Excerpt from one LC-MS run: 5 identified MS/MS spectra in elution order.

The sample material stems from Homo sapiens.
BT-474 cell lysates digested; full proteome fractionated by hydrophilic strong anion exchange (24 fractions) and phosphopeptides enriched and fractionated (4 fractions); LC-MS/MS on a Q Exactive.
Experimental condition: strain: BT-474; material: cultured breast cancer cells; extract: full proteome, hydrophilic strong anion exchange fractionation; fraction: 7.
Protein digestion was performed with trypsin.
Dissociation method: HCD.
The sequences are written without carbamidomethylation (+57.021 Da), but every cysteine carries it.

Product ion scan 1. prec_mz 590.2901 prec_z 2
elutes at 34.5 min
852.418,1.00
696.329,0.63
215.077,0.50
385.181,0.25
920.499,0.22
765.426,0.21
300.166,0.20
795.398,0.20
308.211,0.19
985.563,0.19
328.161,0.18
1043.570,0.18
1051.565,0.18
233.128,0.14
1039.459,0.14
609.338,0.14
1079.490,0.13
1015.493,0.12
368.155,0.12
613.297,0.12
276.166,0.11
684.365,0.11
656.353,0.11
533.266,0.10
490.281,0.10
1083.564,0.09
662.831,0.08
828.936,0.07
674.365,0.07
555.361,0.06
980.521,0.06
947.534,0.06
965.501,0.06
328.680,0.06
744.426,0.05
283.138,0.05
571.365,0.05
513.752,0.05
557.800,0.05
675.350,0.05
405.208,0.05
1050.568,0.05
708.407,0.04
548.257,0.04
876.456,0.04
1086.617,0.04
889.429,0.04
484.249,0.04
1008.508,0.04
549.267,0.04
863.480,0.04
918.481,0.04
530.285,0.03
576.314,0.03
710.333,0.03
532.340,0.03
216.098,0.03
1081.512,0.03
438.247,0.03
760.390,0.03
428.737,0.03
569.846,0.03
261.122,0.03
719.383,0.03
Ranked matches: {"(+43.01)-GNLGVYQETR": "99%"}
Monoisotopic mass: 1178.5680 Da
Explained intensity: 47%
Species: Homo sapiens
Precursor neutral mass: 1178.566 Da
Fragment matches:
852.418,1.00 = y7
696.329,0.63 = y5
215.077,0.50 = b2
385.181,0.25 = b4
920.499,0.22 = unassigned
765.426,0.21 = unassigned
300.166,0.20 = a3
795.398,0.20 = y6
308.211,0.19 = unassigned
985.563,0.19 = unassigned
328.161,0.18 = b3
1043.570,0.18 = unassigned
1051.565,0.18 = unassigned
233.128,0.14 = unassigned
1039.459,0.14 = unassigned
609.338,0.14 = unassigned
1079.490,0.13 = unassigned
1015.493,0.12 = unassigned
368.155,0.12 = b4-NH3
613.297,0.12 = unassigned
276.166,0.11 = y2
684.365,0.11 = unassigned
656.353,0.11 = unassigned
533.266,0.10 = y4
490.281,0.10 = unassigned
1083.564,0.09 = unassigned
662.831,0.08 = unassigned
828.936,0.07 = unassigned
674.365,0.07 = unassigned
555.361,0.06 = unassigned
980.521,0.06 = unassigned
947.534,0.06 = unassigned
965.501,0.06 = y8
328.680,0.06 = unassigned
744.426,0.05 = unassigned
283.138,0.05 = unassigned
571.365,0.05 = unassigned
513.752,0.05 = unassigned
557.800,0.05 = unassigned
675.350,0.05 = unassigned
405.208,0.05 = y3
1050.568,0.05 = unassigned
708.407,0.04 = unassigned
548.257,0.04 = unassigned
876.456,0.04 = unassigned
1086.617,0.04 = unassigned
889.429,0.04 = unassigned
484.249,0.04 = b5
1008.508,0.04 = unassigned
549.267,0.04 = unassigned
863.480,0.04 = unassigned
918.481,0.04 = unassigned
530.285,0.03 = unassigned
576.314,0.03 = unassigned
710.333,0.03 = unassigned
532.340,0.03 = unassigned
216.098,0.03 = unassigned
1081.512,0.03 = unassigned
438.247,0.03 = unassigned
760.390,0.03 = unassigned
428.737,0.03 = unassigned
569.846,0.03 = unassigned
261.122,0.03 = unassigned
719.383,0.03 = unassigned

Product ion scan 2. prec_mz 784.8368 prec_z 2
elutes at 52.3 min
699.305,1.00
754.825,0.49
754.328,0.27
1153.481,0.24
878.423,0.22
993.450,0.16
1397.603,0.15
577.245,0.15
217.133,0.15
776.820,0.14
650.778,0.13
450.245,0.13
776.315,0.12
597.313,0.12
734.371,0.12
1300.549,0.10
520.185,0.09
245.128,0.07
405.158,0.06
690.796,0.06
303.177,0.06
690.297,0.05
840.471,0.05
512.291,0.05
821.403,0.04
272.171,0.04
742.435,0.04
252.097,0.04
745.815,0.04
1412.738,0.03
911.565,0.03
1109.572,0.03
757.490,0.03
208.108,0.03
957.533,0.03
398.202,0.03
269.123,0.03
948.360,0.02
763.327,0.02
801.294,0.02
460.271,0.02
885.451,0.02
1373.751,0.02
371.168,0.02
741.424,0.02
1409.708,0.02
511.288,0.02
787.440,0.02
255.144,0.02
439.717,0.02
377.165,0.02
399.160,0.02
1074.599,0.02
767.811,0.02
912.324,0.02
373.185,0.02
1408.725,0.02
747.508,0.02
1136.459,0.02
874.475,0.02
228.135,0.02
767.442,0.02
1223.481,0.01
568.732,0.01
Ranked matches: {"(+43.01)-QPFCDGSHFFQR": "99%"}
Monoisotopic mass: 1567.6626 Da
Explained intensity: 63%
Species: Homo sapiens
Precursor neutral mass: 1567.659 Da
Fragment matches:
699.305,1.00 = y11++
754.825,0.49 = unassigned
754.328,0.27 = unassigned
1153.481,0.24 = y9
878.423,0.22 = y7
993.450,0.16 = y8
1397.603,0.15 = y11
577.245,0.15 = y9++
217.133,0.15 = internal-PF-CO
776.820,0.14 = unassigned
650.778,0.13 = y10++
450.245,0.13 = y3
776.315,0.12 = unassigned
597.313,0.12 = y4
734.371,0.12 = y5
1300.549,0.10 = y10
520.185,0.09 = internal-PFCD
245.128,0.07 = internal-PF
405.158,0.06 = internal-PFC
690.796,0.06 = y11-NH3++
303.177,0.06 = y2
690.297,0.05 = y11-H2O++
840.471,0.05 = unassigned
512.291,0.05 = unassigned
821.403,0.04 = y6
272.171,0.04 = unassigned
742.435,0.04 = unassigned
252.097,0.04 = b2-NH3
745.815,0.04 = unassigned
1412.738,0.03 = unassigned
911.565,0.03 = unassigned
1109.572,0.03 = unassigned
757.490,0.03 = unassigned
208.108,0.03 = unassigned
957.533,0.03 = unassigned
398.202,0.03 = unassigned
269.123,0.03 = b2
948.360,0.02 = unassigned
763.327,0.02 = unassigned
801.294,0.02 = unassigned
460.271,0.02 = unassigned
885.451,0.02 = unassigned
1373.751,0.02 = unassigned
371.168,0.02 = unassigned
741.424,0.02 = unassigned
1409.708,0.02 = unassigned
511.288,0.02 = unassigned
787.440,0.02 = unassigned
255.144,0.02 = unassigned
439.717,0.02 = y7++
377.165,0.02 = unassigned
399.160,0.02 = unassigned
1074.599,0.02 = unassigned
767.811,0.02 = unassigned
912.324,0.02 = unassigned
373.185,0.02 = unassigned
1408.725,0.02 = unassigned
747.508,0.02 = unassigned
1136.459,0.02 = y9-NH3
874.475,0.02 = unassigned
228.135,0.02 = unassigned
767.442,0.02 = unassigned
1223.481,0.01 = unassigned
568.732,0.01 = y9-NH3++

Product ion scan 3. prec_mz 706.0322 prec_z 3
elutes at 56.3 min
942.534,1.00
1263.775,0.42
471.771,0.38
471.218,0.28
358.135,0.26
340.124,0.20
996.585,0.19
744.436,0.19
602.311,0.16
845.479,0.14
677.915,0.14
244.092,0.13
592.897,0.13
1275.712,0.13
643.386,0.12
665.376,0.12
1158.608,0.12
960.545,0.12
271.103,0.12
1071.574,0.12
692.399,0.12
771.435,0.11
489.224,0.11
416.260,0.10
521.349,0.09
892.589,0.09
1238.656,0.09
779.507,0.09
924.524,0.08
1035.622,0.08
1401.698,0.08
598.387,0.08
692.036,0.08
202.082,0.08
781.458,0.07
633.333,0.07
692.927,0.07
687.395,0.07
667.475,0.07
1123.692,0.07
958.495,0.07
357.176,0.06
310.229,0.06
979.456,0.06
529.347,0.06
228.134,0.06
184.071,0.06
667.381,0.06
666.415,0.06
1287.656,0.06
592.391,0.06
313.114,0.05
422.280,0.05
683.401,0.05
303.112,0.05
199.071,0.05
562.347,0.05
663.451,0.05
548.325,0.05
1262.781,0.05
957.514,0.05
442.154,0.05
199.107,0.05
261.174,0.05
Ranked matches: {"(+42.01)-ASSSILIDESEPTTNIQIR": "99%"}
Monoisotopic mass: 2115.0695 Da
Explained intensity: 33%
Species: Homo sapiens
Precursor neutral mass: 2115.075 Da
Fragment matches:
942.534,1.00 = y8
1263.775,0.42 = unassigned
471.771,0.38 = y8++
471.218,0.28 = unassigned
358.135,0.26 = unassigned
340.124,0.20 = unassigned
996.585,0.19 = unassigned
744.436,0.19 = y6
602.311,0.16 = unassigned
845.479,0.14 = y7
677.915,0.14 = unassigned
244.092,0.13 = unassigned
592.897,0.13 = unassigned
1275.712,0.13 = unassigned
643.386,0.12 = y5
665.376,0.12 = unassigned
1158.608,0.12 = y10
960.545,0.12 = unassigned
271.103,0.12 = unassigned
1071.574,0.12 = y9
692.399,0.12 = unassigned
771.435,0.11 = unassigned
489.224,0.11 = unassigned
416.260,0.10 = y3
521.349,0.09 = unassigned
892.589,0.09 = unassigned
1238.656,0.09 = unassigned
779.507,0.09 = unassigned
924.524,0.08 = y8-H2O
1035.622,0.08 = unassigned
1401.698,0.08 = unassigned
598.387,0.08 = unassigned
692.036,0.08 = unassigned
202.082,0.08 = unassigned
781.458,0.07 = unassigned
633.333,0.07 = unassigned
692.927,0.07 = unassigned
687.395,0.07 = unassigned
667.475,0.07 = unassigned
1123.692,0.07 = unassigned
958.495,0.07 = y17++
357.176,0.06 = unassigned
310.229,0.06 = unassigned
979.456,0.06 = unassigned
529.347,0.06 = y4
228.134,0.06 = unassigned
184.071,0.06 = unassigned
667.381,0.06 = unassigned
666.415,0.06 = unassigned
1287.656,0.06 = y11
592.391,0.06 = unassigned
313.114,0.05 = unassigned
422.280,0.05 = unassigned
683.401,0.05 = unassigned
303.112,0.05 = unassigned
199.071,0.05 = unassigned
562.347,0.05 = unassigned
663.451,0.05 = unassigned
548.325,0.05 = unassigned
1262.781,0.05 = unassigned
957.514,0.05 = unassigned
442.154,0.05 = unassigned
199.107,0.05 = unassigned
261.174,0.05 = unassigned

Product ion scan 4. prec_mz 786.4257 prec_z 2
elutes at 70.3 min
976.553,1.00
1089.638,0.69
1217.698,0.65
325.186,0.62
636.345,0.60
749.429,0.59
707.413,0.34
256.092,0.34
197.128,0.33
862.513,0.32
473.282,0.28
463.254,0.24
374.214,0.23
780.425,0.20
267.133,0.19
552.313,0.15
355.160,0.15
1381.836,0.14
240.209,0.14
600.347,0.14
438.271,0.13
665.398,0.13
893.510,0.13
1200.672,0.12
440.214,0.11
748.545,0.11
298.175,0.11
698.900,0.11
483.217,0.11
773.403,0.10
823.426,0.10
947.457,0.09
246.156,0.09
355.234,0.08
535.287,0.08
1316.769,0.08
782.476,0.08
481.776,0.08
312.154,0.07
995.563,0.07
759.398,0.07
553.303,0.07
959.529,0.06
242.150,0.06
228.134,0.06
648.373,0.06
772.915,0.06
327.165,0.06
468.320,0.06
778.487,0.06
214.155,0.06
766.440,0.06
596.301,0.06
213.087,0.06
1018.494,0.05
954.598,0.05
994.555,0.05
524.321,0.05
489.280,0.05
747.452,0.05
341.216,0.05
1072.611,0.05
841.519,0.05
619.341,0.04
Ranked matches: {"(+43.01)-DPVQLNLLYVQAR": "99%"}
Monoisotopic mass: 1570.8467 Da
Explained intensity: 71%
Precursor neutral mass: 1570.837 Da
Fragment matches:
976.553,1.00 = y8
1089.638,0.69 = y9
1217.698,0.65 = y10
325.186,0.62 = internal-PVQ
636.345,0.60 = y5
749.429,0.59 = y6
707.413,0.34 = y12++
256.092,0.34 = b2
197.128,0.33 = internal-PV
862.513,0.32 = y7
473.282,0.28 = y4
463.254,0.24 = unassigned
374.214,0.23 = y3
780.425,0.20 = unassigned
267.133,0.19 = unassigned
552.313,0.15 = internal-PVQLN
355.160,0.15 = b3
1381.836,0.14 = unassigned
240.209,0.14 = unassigned
600.347,0.14 = unassigned
438.271,0.13 = internal-PVQL
665.398,0.13 = internal-PVQLNL
893.510,0.13 = unassigned
1200.672,0.12 = y10-NH3
440.214,0.11 = unassigned
748.545,0.11 = unassigned
298.175,0.11 = unassigned
698.900,0.11 = y12-NH3++
483.217,0.11 = b4
773.403,0.10 = unassigned
823.426,0.10 = b7
947.457,0.09 = unassigned
246.156,0.09 = y2
355.234,0.08 = unassigned
535.287,0.08 = unassigned
1316.769,0.08 = y11
782.476,0.08 = unassigned
481.776,0.08 = unassigned
312.154,0.07 = unassigned
995.563,0.07 = unassigned
759.398,0.07 = unassigned
553.303,0.07 = unassigned
959.529,0.06 = y8-NH3
242.150,0.06 = internal-QL
228.134,0.06 = internal-VQ
648.373,0.06 = unassigned
772.915,0.06 = unassigned
327.165,0.06 = a3
468.320,0.06 = unassigned
778.487,0.06 = unassigned
214.155,0.06 = internal-QL-CO
766.440,0.06 = unassigned
596.301,0.06 = b5
213.087,0.06 = unassigned
1018.494,0.05 = unassigned
954.598,0.05 = unassigned
994.555,0.05 = unassigned
524.321,0.05 = unassigned
489.280,0.05 = unassigned
747.452,0.05 = unassigned
341.216,0.05 = internal-VQL
1072.611,0.05 = y9-NH3
841.519,0.05 = unassigned
619.341,0.04 = unassigned

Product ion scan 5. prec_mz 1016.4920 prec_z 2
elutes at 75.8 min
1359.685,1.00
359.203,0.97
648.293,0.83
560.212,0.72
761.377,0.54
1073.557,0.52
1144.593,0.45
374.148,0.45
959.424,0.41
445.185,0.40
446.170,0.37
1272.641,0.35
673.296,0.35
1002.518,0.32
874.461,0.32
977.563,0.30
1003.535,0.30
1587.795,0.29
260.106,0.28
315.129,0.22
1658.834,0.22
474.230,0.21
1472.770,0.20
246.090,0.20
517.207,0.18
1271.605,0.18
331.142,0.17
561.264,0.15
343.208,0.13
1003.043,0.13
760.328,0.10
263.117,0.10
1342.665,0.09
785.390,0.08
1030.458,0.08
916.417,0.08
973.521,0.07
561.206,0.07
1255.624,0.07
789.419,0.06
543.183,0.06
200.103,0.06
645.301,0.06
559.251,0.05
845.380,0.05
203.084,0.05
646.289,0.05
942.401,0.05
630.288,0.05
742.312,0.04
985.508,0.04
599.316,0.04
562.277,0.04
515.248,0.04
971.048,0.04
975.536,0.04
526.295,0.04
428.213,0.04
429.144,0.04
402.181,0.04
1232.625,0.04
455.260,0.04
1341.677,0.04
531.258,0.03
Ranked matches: {"(+43.01)-AMQADISQAAQILSSDPSR": "99%"}
Monoisotopic mass: 2030.9691 Da
Explained intensity: 84%
Species: Homo sapiens
Precursor neutral mass: 2030.969 Da
Fragment matches:
1359.685,1.00 = y13
359.203,0.97 = y3
648.293,0.83 = y6
560.212,0.72 = b5
761.377,0.54 = y7
1073.557,0.52 = y10
1144.593,0.45 = y11
374.148,0.45 = b3
959.424,0.41 = b9
445.185,0.40 = b4
446.170,0.37 = internal-MQAD
1272.641,0.35 = y12
673.296,0.35 = b6
1002.518,0.32 = y9
874.461,0.32 = y8
977.563,0.30 = unassigned
1003.535,0.30 = unassigned
1587.795,0.29 = y15
260.106,0.28 = internal-MQ
315.129,0.22 = internal-QAD
1658.834,0.22 = y16
474.230,0.21 = y4
1472.770,0.20 = y14
246.090,0.20 = b2
517.207,0.18 = unassigned
1271.605,0.18 = b12
331.142,0.17 = internal-MQA
561.264,0.15 = y5
343.208,0.13 = unassigned
1003.043,0.13 = unassigned
760.328,0.10 = b7
263.117,0.10 = unassigned
1342.665,0.09 = y13-NH3
785.390,0.08 = y15-H2O++
1030.458,0.08 = b10
916.417,0.08 = unassigned
973.521,0.07 = unassigned
561.206,0.07 = unassigned
1255.624,0.07 = y12-NH3
789.419,0.06 = unassigned
543.183,0.06 = b5-NH3
200.103,0.06 = internal-QA
645.301,0.06 = a6
559.251,0.05 = unassigned
845.380,0.05 = unassigned
203.084,0.05 = unassigned
646.289,0.05 = unassigned
942.401,0.05 = b9-NH3
630.288,0.05 = y6-H2O
742.312,0.04 = b7-H2O
985.508,0.04 = unassigned
599.316,0.04 = unassigned
562.277,0.04 = unassigned
515.248,0.04 = unassigned
971.048,0.04 = unassigned
975.536,0.04 = unassigned
526.295,0.04 = unassigned
428.213,0.04 = internal-QADI
429.144,0.04 = unassigned
402.181,0.04 = unassigned
1232.625,0.04 = unassigned
455.260,0.04 = unassigned
1341.677,0.04 = y13-H2O
531.258,0.03 = unassigned